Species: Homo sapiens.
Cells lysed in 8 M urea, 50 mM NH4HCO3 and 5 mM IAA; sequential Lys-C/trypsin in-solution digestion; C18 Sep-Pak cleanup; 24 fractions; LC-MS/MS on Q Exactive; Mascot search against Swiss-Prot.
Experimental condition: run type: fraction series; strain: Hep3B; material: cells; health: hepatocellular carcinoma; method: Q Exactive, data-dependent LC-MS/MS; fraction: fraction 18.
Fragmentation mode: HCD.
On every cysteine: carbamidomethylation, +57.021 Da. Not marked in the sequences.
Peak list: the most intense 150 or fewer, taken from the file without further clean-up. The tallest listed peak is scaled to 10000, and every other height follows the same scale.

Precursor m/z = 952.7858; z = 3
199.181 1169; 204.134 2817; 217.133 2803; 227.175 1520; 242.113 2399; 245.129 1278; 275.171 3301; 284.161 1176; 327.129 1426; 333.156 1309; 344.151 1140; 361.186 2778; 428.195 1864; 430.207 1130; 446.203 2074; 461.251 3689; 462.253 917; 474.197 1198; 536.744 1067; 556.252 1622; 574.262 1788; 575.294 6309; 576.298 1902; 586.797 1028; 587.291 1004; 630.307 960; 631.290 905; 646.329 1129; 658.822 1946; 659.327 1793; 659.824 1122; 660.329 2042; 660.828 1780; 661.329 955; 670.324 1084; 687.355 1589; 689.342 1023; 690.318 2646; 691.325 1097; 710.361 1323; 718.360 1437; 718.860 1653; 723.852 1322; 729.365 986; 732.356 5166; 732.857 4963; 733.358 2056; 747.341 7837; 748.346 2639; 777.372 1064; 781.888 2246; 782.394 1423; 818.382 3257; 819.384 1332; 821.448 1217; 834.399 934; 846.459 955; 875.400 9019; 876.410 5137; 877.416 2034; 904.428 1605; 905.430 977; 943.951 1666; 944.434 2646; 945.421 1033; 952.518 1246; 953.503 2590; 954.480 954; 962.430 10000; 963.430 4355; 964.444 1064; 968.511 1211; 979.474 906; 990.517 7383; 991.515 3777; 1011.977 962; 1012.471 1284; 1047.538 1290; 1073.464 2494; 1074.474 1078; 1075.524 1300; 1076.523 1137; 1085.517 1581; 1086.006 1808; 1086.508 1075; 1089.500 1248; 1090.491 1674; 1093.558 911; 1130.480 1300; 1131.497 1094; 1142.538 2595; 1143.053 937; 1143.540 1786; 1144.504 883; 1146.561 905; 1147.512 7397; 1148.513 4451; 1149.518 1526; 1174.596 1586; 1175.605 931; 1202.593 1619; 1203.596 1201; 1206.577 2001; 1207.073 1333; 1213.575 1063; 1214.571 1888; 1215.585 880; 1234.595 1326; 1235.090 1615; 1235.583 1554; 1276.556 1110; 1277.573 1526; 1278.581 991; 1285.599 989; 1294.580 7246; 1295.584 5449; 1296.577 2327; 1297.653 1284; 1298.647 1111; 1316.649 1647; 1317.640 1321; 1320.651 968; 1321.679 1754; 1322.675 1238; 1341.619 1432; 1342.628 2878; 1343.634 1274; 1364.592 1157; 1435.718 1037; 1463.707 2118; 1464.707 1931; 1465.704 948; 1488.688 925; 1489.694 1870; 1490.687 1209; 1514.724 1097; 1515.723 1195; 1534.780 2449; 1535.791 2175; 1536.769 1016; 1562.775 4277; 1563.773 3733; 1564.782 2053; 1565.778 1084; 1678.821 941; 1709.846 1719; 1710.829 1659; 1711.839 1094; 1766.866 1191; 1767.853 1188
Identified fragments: y(2) 204.134 | y(3) 275.171 | y(4) 461.251 | y(5) 575.294 | y(6) 690.318 | y(7) 747.341 | y(8) 818.382 | y(9) 875.400 | y(10) 962.430 | y(11) 1090.491 | y(12) 1147.512 | y(13) 1294.580 | y(19)(2+) 1011.977 | y(20)(2+) 1085.517 | y(23)(2+) 1234.595 | b(3) 242.113 | b(5) 446.203 | b(6) 574.262 | b(9) 990.517 | b(11) 1202.593 | b(12) 1316.649 | b(12)(2+) 658.822 | b(13) 1463.707 | b(13)(2+) 732.356 | b(14) 1562.775 | b(14)(2+) 781.888 | b(15) 1709.846 | b(16) 1766.866 | y(11)-NH3 1073.464 | y(11)-H2O(2+) 536.744 | y(12)-NH3 1130.480 | b(5)-H2O 428.195 | b(6)-H2O 556.252 | b(7)-NH3 670.324 | a(11) 1174.596 | a(13) 1435.718 | a(14) 1534.780 | internal-PF-CO 217.133 | internal-PF 245.129 | internal-PDN 327.129 | internal-FGQ 333.156 | internal-NFV 361.186 | internal-PFGQ 430.207 | internal-PDNF 474.197 | y(4) 13C 462.253 | y(5) 13C 576.298 | b(12)(2+) 13C 659.327 | b(12)(2+) 13C2 659.824 | y(6) 13C 691.325 | b(13)(2+) 13C 732.857 | b(13)(2+) 13C2 733.358 | y(7) 13C 748.346 | b(14)(2+) 13C 782.394 | y(8) 13C 819.384 | y(9) 13C 876.410 | y(9) 13C2 877.416 | y(10) 13C 963.430 | b(9) 13C 991.515 | y(19)(2+) 13C 1012.471 | y(11)-NH3 13C 1074.474 | y(12) 13C 1148.513 | y(12) 13C2 1149.518 | a(11) 13C 1175.605 | b(11) 13C 1203.596 | y(23)(2+) 13C 1235.090 | y(23)(2+) 13C2 1235.583 | y(13) 13C 1295.584 | y(13) 13C2 1296.577 | b(13) 13C 1464.707 | b(13) 13C2 1465.704 | a(14) 13C 1535.791 | b(14) 13C 1563.773 | b(14) 13C2 1564.782 | b(14) 13C3 1565.778
Proposed peptides:
1. SGPFGQIFRPDNFVFGQSGAGN[+0.9840]NWAKG | probable
2. SGPFGQIFRPDNFVFGQSGAGNN[+0.9840]WAKG | outside chance
The doubt is over which residue is modified.
Modified residues: deamidation on N22 | Elemental formula: C130H182N36O38 | Monoisotopic mass: 2855.3416 Da | Precursor mass error: -2.1 ppm | Explained intensity: 67% | Cleavages seen: 22 of 26 | Observed mass: 2855.336 Da